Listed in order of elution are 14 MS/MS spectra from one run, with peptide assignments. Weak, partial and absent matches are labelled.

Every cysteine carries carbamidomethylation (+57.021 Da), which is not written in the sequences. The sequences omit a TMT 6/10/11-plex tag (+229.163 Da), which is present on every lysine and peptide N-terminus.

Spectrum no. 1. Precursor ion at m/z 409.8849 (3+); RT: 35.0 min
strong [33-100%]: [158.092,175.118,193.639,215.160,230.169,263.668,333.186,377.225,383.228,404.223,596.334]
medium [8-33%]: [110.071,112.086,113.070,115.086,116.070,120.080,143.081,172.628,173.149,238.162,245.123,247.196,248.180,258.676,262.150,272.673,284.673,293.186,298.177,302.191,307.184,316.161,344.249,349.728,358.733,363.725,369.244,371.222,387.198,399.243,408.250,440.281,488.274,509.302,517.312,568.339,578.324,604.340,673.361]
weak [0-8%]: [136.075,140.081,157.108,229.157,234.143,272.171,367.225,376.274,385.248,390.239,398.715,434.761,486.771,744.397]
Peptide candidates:
  RAS[Phospho]SIAASR (highly likely, 95%)
Theoretical neutral mass: 1226.6335 Da; Share of listed intensity explained: 55%; Protein: Tetratricopeptide repeat protein 7A (TTC7A, Q9ULT0); Precursor neutral mass: 1226.633 Da
Peak labels: immonium R-17 at 112.086; int. AA-28 at 115.086; int. AA at 143.081; y1-18 at 157.108; y1-17 at 158.092; y1 at 175.118; b1^2+ at 193.639; b2^2+ at 229.157; cleaved tag at 230.169; y2-17 at 245.123; y2 at 262.150; b3-98^2+ at 263.668; b4-98^2+ at 307.184; y3-17 at 316.161; y3 at 333.186; b5-98^2+ at 363.725; prec-98^3+ at 377.225; y4-17 at 387.198; b6-98^2+ at 399.243; y4 at 404.223; b7-98^2+ at 434.761; b2-17 at 440.281; y5 at 517.312; y6 at 604.340; y7-98 at 673.361; y8-98 at 744.397

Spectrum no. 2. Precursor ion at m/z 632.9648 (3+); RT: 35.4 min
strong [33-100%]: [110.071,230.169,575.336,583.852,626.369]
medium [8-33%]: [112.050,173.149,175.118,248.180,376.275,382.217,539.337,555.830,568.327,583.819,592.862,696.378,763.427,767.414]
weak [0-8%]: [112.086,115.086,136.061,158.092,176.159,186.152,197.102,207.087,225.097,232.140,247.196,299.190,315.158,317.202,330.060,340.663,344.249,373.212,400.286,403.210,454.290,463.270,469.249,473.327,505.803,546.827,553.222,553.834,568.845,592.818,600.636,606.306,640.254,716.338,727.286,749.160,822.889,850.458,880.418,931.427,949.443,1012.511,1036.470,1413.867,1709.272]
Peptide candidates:
  SS[Phospho]SSSSQSSHSYK (more likely than not, 70%)
  SSS[Phospho]SSSQSSHSYK (less likely, 20%)
  S[Phospho]SSSSSQSSHSYK (less likely, 5%)
The doubt is over which residue is modified.
Protein: Thyroid hormone receptor-associated protein 3 (THRAP3, Q9Y2W1); Precursor neutral mass: 1895.873 Da
Peak labels (first sequence): immonium H at 110.071; cleaved tag at 230.169; b1 at 317.202; y4-18^2+ at 373.212; y1 at 376.275; y4^2+ at 382.217; y6^2+ at 469.249; y2 at 539.337; b3-18 at 553.222; y3 at 626.369; b4-18 at 640.254; b5-18 at 727.286; y4 at 763.427; y5 at 850.458; b8-98 at 949.443; b9-98 at 1036.470

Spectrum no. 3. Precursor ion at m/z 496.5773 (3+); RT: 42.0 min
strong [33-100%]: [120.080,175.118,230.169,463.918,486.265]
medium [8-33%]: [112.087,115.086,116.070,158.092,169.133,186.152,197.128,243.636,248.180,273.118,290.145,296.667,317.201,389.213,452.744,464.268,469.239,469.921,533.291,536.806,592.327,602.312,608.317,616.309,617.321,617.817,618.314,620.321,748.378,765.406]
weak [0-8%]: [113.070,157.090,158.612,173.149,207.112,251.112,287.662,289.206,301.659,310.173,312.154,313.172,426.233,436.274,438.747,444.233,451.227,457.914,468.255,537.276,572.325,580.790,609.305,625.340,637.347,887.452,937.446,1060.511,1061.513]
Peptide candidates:
  SFS[Phospho]SQRPVDR (about even, 60%)
  SFSS[Phospho]QRPVDR (less likely, 35%)
The doubt is over which residue is modified.
Protein: Protein PRRC2C (PRRC2C, Q9Y520); Precursor neutral mass: 1486.710 Da
Peak labels (first sequence): immonium R-17 at 112.087; immonium F at 120.080; y1-17 at 158.092; int. PV-28 at 169.133; y1 at 175.118; int. PV at 197.128; cleaved tag at 230.169; y4^2+ at 243.636; y2-17 at 273.118; a1 at 289.206; y2 at 290.145; int. PVD at 312.154; y5-17^2+ at 313.172; b1 at 317.201; y3 at 389.213; a2 at 436.274; b6-98^2+ at 452.744; prec-98^3+ at 463.918; b2 at 464.268; y4-18 at 468.255; y4-17 at 469.239; y4 at 486.265; b3-98 at 533.291; y9-98^2+ at 537.276; b9-98^2+ at 608.317; b4-98 at 620.321; y5-17 at 625.340; b5-98 at 748.378

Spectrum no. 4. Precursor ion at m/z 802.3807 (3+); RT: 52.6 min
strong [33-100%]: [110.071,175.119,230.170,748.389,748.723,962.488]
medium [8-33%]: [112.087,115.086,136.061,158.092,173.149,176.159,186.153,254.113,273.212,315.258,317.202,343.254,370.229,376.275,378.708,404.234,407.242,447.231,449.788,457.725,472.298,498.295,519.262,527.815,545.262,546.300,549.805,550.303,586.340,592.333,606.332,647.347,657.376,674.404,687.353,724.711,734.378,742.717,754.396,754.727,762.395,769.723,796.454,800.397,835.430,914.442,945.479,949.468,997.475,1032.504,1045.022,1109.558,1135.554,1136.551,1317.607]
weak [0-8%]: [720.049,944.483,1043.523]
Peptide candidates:
  LENARLS[Phospho]SEM[Oxidation]NTSTVNSAR (highly likely, 90%)
  LENARLSS[Phospho]EM[Oxidation]NTSTVNSAR (less likely, 5%)
The doubt is over which residue is modified.
Theoretical neutral mass: 2404.1257 Da; Share of listed intensity explained: 36%; Protein: Lamin-B1 (LMNB1, P20700); Precursor neutral mass: 2404.120 Da
Peak labels (first sequence): immonium R-17 at 112.087; y1-17 at 158.092; y1 at 175.119; cleaved tag at 230.170; a1 at 315.258; b1 at 343.254; b5^2+ at 407.242; y4 at 447.231; b2 at 472.298; b7-98^2+ at 498.295; y5 at 546.300; b3 at 586.340; b9-98^2+ at 606.332; y6 at 647.347; b4 at 657.376; y7 at 734.378; prec-98^3+ at 769.723; b5-17 at 796.454; y8 at 835.430; y9 at 949.468; y10-64 at 1032.504

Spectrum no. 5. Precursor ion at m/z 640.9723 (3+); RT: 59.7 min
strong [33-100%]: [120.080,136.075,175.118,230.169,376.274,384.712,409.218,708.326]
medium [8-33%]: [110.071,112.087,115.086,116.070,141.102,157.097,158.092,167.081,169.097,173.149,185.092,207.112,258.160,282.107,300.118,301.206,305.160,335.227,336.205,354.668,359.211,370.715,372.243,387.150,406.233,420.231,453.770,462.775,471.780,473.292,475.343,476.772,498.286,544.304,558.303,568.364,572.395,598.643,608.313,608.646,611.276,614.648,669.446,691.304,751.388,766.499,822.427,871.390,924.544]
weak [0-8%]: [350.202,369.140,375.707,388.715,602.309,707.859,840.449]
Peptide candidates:
  ERPSS[Phospho]AIYPSDSFR (highly likely, 95%)
Theoretical neutral mass: 1919.8981 Da; Share of listed intensity explained: 63%; Protein: Rho guanine nucleotide exchange factor 2 (ARHGEF2, Q92974); Precursor neutral mass: 1919.895 Da
Peak labels: immonium R-17 at 112.087; immonium F at 120.080; immonium Y at 136.075; int. PS-28 at 157.097; y1-17 at 158.092; int. PS-18 at 167.081; y1 at 175.118; int. PS at 185.092; cleaved tag at 230.169; b2^2+ at 258.160; int. PSD-18 at 282.107; int. PSD at 300.118; y2-17 at 305.160; b4^2+ at 350.202; y6^2+ at 354.668; b1 at 359.211; b5-98^2+ at 384.712; int. PSDS at 387.150; y3 at 409.218; b6-98^2+ at 420.231; b7-98^2+ at 476.772; b2-17 at 498.286; b8-98^2+ at 558.303; prec-98^3+ at 608.313; prec-98^3+ isotope at 608.646; y5 at 611.276; y6-17 at 691.304; b11-98^2+ at 707.859; y6 at 708.326; y7 at 871.390

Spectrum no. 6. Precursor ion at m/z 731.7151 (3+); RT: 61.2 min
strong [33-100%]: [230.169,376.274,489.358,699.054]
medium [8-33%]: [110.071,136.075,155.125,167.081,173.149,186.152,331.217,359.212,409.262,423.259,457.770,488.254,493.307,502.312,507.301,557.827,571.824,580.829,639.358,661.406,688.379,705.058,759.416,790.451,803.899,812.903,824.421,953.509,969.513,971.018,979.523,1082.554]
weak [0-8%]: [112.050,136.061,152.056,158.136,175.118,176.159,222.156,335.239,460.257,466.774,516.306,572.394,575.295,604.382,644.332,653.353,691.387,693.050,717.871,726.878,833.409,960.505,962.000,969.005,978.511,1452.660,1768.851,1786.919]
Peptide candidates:
  EEKS[Phospho]VEYEGDLK (almost certain, 99%)
Theoretical neutral mass: 2192.1222 Da; Share of listed intensity explained: 55%; Protein: TP53-binding protein 1 (TP53BP1, Q12888); Precursor neutral mass: 2192.123 Da
Peak labels: immonium Y at 136.075; cleaved tag at 230.169; a1 at 331.217; b1 at 359.212; y1 at 376.274; b3^2+ at 423.259; b4-98^2+ at 457.770; a2 at 460.257; b2 at 488.254; y2 at 489.358; b5-98^2+ at 507.301; b6-98^2+ at 571.824; y3 at 604.382; b7-98^2+ at 653.353; y4 at 661.406; prec-98^3+ at 699.054; b8-98^2+ at 717.871; y5 at 790.451; b10-98^2+ at 803.899; y6 at 953.509; y7 at 1082.554

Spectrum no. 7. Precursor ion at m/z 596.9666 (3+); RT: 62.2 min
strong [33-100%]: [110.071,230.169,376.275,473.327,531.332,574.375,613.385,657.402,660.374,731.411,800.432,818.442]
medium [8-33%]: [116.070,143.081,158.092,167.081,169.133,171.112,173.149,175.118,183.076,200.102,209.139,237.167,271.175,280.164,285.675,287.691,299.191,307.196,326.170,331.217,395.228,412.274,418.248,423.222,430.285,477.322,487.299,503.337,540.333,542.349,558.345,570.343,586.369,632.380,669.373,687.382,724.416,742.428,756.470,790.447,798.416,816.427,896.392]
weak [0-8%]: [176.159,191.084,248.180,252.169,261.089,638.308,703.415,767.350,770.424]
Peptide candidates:
  TSLEASMEAS[Phospho]PK (almost certain, 99%)
Theoretical neutral mass: 1787.8782 Da; Share of listed intensity explained: 51%; Protein: MAP7 domain-containing protein 3 (MAP7D3, Q8IWC1); Precursor neutral mass: 1787.878 Da
Peak labels: cleaved tag at 230.169; y2^2+ at 237.167; int. ME at 261.089; y4-98^2+ at 307.196; b1 at 331.217; y1 at 376.275; b2 at 418.248; y2 at 473.327; a3 at 503.337; b3 at 531.332; y3-98 at 542.349; y4-98 at 613.385; a4 at 632.380; b4 at 660.374; a5 at 703.415; b5 at 731.411; y5-98 at 742.428; a6 at 790.447; b6-18 at 800.432; b6 at 818.442

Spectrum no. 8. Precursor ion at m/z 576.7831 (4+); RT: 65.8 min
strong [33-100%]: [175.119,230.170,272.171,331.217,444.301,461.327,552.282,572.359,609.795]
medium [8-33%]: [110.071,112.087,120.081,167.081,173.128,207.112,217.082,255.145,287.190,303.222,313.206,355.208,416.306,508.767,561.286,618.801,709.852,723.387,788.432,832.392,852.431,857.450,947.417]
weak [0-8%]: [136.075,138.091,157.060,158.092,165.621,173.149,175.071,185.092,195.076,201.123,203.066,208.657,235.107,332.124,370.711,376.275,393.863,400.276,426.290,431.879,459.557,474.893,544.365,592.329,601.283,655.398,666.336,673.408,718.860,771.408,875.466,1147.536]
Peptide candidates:
  TLQTDSIDSFETQRT[Phospho]PR (highly likely, 95%)
Theoretical neutral mass: 2303.0998 Da; Share of listed intensity explained: 73%; Protein: Retinoblastoma-associated protein (RB1, P06400); Precursor neutral mass: 2303.103 Da
Peak labels: immonium R-17 at 112.087; immonium F at 120.081; y1-17 at 158.092; int. SI-28 at 173.128; int. DS-28 at 175.071; y1 at 175.119; int. SI at 201.123; int. DS at 203.066; int. SF-28 at 207.112; int. TD at 217.082; cleaved tag at 230.170; int. SF at 235.107; y2-17 at 255.145; y2 at 272.171; a1 at 303.222; b1 at 331.217; y3-98 at 355.208; y6-98^2+ at 370.711; a2 at 416.306; b2-18 at 426.290; b2 at 444.301; y8-98^2+ at 508.767; a3 at 544.365; prec-98^4+ at 552.282; b3 at 572.359; y10-98^2+ at 609.795; b4-18 at 655.398; y11-98^2+ at 666.336; b4 at 673.408; y12-98^2+ at 709.852; b5-17 at 771.408; b5 at 788.432; b6-18 at 857.450; b6 at 875.466

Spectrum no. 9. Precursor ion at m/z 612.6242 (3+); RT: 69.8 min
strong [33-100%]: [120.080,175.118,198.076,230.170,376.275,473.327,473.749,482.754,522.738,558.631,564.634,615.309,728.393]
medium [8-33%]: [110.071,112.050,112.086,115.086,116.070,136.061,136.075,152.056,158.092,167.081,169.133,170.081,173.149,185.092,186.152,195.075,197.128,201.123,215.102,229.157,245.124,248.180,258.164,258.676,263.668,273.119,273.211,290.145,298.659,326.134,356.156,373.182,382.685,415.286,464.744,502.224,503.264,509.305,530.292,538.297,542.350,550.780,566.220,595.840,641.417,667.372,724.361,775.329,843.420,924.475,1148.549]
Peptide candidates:
  ARS[Phospho]GTFDLLEM[Oxidation]DR (highly likely, 85%)
  ARSGT[Phospho]FDLLEM[Oxidation]DR (less likely, 10%)
The doubt is over which residue is modified.
Theoretical neutral mass: 1834.8488 Da; Share of listed intensity explained: 42%; Protein: 4'-phosphopantetheine phosphatase (PANK4, Q9NVE7); Precursor neutral mass: 1834.851 Da
Peak labels (first sequence): immonium R-17 at 112.086; immonium F at 120.080; y1-17 at 158.092; y1 at 175.118; b2^2+ at 229.157; cleaved tag at 230.170; b3-98^2+ at 263.668; y2-17 at 273.119; a1 at 273.211; y2 at 290.145; y3-64 at 373.182; b5-18^2+ at 382.685; b7-98^2+ at 473.749; y4-64 at 502.224; b7^2+ at 522.738; b8-98^2+ at 530.292; y4 at 566.220; y5-64 at 615.309; y6-64 at 728.393; y7-64 at 843.420; y10-64 at 1148.549

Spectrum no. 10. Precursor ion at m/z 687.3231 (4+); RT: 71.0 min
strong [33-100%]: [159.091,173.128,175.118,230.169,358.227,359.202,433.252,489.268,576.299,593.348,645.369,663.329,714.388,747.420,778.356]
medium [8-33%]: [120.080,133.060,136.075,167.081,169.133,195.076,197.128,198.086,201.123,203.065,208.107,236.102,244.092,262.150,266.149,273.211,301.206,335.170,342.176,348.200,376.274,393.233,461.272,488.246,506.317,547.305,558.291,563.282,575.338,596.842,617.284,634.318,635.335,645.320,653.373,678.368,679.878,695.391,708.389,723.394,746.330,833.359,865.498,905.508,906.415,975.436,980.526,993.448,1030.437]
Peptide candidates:
  AGMSSNQSISS[Phospho]PVLDAVPRT[Phospho]PSR (more likely than not, 65%)
  AGMSSNQSIS[Phospho]SPVLDAVPRT[Phospho]PSR (less likely, 20%)
  AGMSSNQS[Phospho]ISSPVLDAVPRT[Phospho]PSR (less likely, 10%)
The doubt is over which residue is modified.
Protein: Serine/arginine repetitive matrix protein 2 (SRRM2, Q9UQ35); Precursor neutral mass: 2745.263 Da
Peak labels (first sequence): y1 at 175.118; cleaved tag at 230.169; y2 at 262.150; a1 at 273.211; b1 at 301.206; y3-17 at 342.176; y6-98^2+ at 348.200; b2 at 358.227; y3 at 359.202; y8-98^2+ at 433.252; a3 at 461.272; b3 at 489.268; y10-98^2+ at 547.305; b4-18 at 558.291; b4 at 576.299; y11-98^2+ at 596.842; a5 at 635.335; b5-18 at 645.320; y12-98^2+ at 645.369; b5 at 663.329; y6-98 at 695.391; y8-98 at 865.498; b8-17 at 975.436; y9-98 at 980.526

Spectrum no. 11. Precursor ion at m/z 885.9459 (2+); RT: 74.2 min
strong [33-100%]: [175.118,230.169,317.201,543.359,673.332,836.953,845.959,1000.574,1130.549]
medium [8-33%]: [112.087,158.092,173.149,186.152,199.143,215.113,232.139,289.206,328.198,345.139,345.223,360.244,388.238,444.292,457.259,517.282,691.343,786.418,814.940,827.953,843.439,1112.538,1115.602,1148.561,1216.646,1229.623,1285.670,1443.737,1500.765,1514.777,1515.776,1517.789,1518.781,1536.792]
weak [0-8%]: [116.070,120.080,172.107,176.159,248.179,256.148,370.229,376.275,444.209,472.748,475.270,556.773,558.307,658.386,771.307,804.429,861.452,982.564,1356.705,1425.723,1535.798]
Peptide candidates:
  SAS[Phospho]TDLGTADVVLGR (about even, 45%)
  SAST[Phospho]DLGTADVVLGR (less likely, 35%)
  SASTDLGT[Phospho]ADVVLGR (less likely, 15%)
The doubt is over which residue is modified.
Protein: R3H domain-containing protein 2 (R3HDM2, Q9Y2K5); Precursor neutral mass: 1769.877 Da
Peak labels (first sequence): immonium R-17 at 112.087; y1-17 at 158.092; y1 at 175.118; int. VV at 199.143; y2-17 at 215.113; cleaved tag at 230.169; y2 at 232.139; a1 at 289.206; b1 at 317.201; y3-17 at 328.198; int. GTAD at 345.139; y3 at 345.223; a2 at 360.244; b2-18 at 370.229; b2 at 388.238; y4 at 444.292; b3-98 at 457.259; y5 at 543.359; y11^2+ at 558.307; y6 at 658.386; b5-98 at 673.332; b5 at 771.307; b6-98 at 786.418; prec-98^2+ at 836.953; b7-98 at 843.439; y10-18 at 982.564; y10 at 1000.574; y11 at 1115.602; b10-98 at 1130.549; y12 at 1216.646; b11-98 at 1229.623; y13-98 at 1285.670; y14-98 at 1356.705

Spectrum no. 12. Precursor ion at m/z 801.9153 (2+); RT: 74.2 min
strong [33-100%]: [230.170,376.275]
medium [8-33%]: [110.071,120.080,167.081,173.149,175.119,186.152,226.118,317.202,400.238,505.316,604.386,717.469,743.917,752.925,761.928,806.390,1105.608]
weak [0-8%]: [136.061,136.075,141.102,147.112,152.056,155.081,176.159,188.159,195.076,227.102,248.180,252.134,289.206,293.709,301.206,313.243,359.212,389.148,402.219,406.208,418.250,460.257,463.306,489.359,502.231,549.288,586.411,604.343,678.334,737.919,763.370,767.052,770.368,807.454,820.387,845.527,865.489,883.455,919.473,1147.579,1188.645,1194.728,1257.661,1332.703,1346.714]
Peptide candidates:
  ST[Phospho]MEQLVEK (almost certain, 98%)
Theoretical neutral mass: 1601.8142 Da; Share of listed intensity explained: 45%; Protein: Myotubularin-related protein 13 (SBF2, Q86WG5); Precursor neutral mass: 1601.816 Da
Peak labels: cleaved tag at 230.170; a1 at 289.206; b1 at 317.202; y1 at 376.275; int. MEQ at 389.148; b2-98 at 400.238; int. MEQL at 502.231; y2 at 505.316; y3 at 604.386; y4 at 717.469; prec-98^2+ at 752.925; y5 at 845.527; y7 at 1105.608; y8-98 at 1188.645

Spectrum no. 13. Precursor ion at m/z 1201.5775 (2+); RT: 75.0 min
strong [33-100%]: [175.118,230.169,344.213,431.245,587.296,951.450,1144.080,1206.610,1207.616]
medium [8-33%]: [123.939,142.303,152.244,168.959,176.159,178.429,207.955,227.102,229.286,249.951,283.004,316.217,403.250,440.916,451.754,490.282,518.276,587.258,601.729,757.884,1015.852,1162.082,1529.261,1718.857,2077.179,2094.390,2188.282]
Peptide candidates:
  NSSS[Phospho]PVSLDAALPESSNVYR (highly likely, 85%)
  something else (less likely, 15%)
Theoretical neutral mass: 2401.1365 Da; Share of listed intensity explained: 48%; Protein: Ubiquitin carboxyl-terminal hydrolase 54 (USP54, Q70EL1); Precursor neutral mass: 2401.140 Da
Peak labels: y1 at 175.118; cleaved tag at 230.169; a1 at 316.217; b1 at 344.213; a2 at 403.250; b2 at 431.245; a3 at 490.282; b3 at 518.276; b4-98 at 587.296; y8 at 951.450; y11 at 1206.610

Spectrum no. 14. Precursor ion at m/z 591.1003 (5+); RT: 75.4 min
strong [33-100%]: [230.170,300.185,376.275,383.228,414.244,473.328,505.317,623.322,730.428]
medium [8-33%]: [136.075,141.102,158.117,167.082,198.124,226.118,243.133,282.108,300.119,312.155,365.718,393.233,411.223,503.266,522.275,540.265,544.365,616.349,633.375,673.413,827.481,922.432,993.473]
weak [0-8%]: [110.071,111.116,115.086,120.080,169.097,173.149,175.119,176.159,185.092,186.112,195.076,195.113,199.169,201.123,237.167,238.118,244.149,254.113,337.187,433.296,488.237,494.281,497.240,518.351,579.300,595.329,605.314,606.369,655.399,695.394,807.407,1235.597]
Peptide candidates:
  YETPSDAIEVIS[Phospho]PASSPAPPQEK (about even, 50%)
  YETPSDAIEVISPASS[Phospho]PAPPQEK (about even, 40%)
  YETPSDAIEVISPAS[Phospho]SPAPPQEK (less likely, 10%)
The doubt is over which residue is modified.
Protein: Nuclear receptor corepressor 1 (NCOR1, O75376); Precursor neutral mass: 2950.465 Da
Peak labels (first sequence): immonium Y at 136.075; int. PA-28 at 141.102; int. PS-18 at 167.082; int. PA at 169.097; int. PS at 185.092; int. PP at 195.113; int. PQ-28 at 198.124; int. PQ at 226.118; cleaved tag at 230.170; int. IE at 243.133; int. PSD-18 at 282.108; int. PSD at 300.119; y4^2+ at 365.718; y1 at 376.275; b1 at 393.233; y5^2+ at 414.244; a2 at 494.281; y2 at 505.317; b2 at 522.275; a3 at 595.329; b3-18 at 605.314; y3-17 at 616.349; b3 at 623.322; y3 at 633.375; y4 at 730.428; b5 at 807.407; y5 at 827.481; b6 at 922.432; b7 at 993.473; b9 at 1235.597

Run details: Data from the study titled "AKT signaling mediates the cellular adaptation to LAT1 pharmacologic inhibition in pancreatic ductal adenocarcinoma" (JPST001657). The sample originates from Homo sapiens. Proteins were digested with trypsin. Spectra were acquired on Q Exactive.